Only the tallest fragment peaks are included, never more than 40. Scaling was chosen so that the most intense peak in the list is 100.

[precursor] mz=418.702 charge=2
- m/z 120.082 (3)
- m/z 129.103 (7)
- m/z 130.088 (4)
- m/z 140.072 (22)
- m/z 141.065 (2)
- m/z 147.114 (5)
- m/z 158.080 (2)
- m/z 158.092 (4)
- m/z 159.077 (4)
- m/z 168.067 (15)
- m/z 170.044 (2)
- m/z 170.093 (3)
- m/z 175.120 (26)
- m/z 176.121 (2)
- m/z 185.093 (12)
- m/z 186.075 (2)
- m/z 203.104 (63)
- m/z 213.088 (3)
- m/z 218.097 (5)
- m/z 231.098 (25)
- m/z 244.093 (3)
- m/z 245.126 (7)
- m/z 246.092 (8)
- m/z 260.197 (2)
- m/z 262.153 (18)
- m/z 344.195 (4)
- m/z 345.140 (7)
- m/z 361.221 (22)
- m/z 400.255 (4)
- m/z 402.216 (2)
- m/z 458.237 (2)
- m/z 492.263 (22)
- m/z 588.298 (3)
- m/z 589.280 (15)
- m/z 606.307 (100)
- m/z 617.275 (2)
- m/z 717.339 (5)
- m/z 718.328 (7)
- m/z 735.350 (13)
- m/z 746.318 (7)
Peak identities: {"175.120": "y1", "262.153": "y2", "361.221": "y3", "492.263": "y4", "606.307": "y5", "735.350": "y6", "231.098": "b2", "345.140": "b3", "158.092": "y1-NH3", "245.126": "y2-NH3", "344.195": "y3-NH3", "588.298": "y5-H2O", "589.280": "y5-NH3", "717.339": "y6-H2O", "718.328": "y6-NH3", "213.088": "b2-H2O", "203.104": "a2", "218.097": "NM-CO internal", "244.093": "EN internal", "246.092": "NM internal", "176.121": "y1 isotope"}
Hits:
1) TENMVSR (prob. 99%)
Intensity explained: 78%
Cleavages seen: 6 of 6
From protein: Cyanate hydratase (CYN, O22683)
Protein positions: 153-159
Organism: Arabidopsis thaliana
Observed mass: 835.389 Da
Order not fixed by the main ion series: none

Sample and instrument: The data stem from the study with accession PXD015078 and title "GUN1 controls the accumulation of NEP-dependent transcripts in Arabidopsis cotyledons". Sampled organism(s): Arabidopsis thaliana. Recorded for this sample: strain: Col-0; genotype: wild type; material: seedlings (cotyledons); treatment: lincomycin; time: 6 days after sowing; extract: soluble protein fraction. Digestion was done with trypsin. Instrument used: Q Exactive.